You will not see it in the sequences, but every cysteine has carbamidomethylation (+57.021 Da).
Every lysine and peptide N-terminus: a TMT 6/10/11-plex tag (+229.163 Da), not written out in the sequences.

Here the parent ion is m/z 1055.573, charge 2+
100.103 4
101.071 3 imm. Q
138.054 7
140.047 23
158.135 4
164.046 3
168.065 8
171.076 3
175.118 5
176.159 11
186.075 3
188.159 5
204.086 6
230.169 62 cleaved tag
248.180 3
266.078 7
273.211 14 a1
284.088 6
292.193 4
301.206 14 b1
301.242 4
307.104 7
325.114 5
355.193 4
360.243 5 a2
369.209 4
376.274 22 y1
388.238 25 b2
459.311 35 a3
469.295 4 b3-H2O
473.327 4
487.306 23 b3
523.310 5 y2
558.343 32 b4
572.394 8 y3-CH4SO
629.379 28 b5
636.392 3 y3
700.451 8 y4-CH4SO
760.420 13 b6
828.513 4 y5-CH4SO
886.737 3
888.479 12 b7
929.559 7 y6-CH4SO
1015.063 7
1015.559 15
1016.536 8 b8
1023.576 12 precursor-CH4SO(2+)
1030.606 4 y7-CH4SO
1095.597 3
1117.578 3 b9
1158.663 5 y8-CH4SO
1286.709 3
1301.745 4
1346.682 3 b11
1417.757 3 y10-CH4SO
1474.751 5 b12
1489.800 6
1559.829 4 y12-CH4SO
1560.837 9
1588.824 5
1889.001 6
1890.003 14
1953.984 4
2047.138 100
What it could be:
* ASVAAMQQTTQQIM(+15.99)K (prob. 99%)
Mods: oxidation on M14
Chemical formula: C83[13C]8H158N22[15N]2O28S2
Calculated monoisotopic mass: 2109.1328 Da
Bonds covered: 13 of 14
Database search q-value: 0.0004
Source protein: phosphoenolpyruvate mutase (NEMVEDRAFT_v1g189422, A7SG07)
Species: Nematostella vectensis
Precursor neutral mass: 2109.131 Da
Residues whose order the peaks leave open: T10-Q11

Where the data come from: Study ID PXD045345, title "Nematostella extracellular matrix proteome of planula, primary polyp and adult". The sample material stems from Nematostella vectensis. Experimental condition: material: decellularized mesoglea (extracellular matrix). The protease here was trypsin. Instrument: Q Exactive.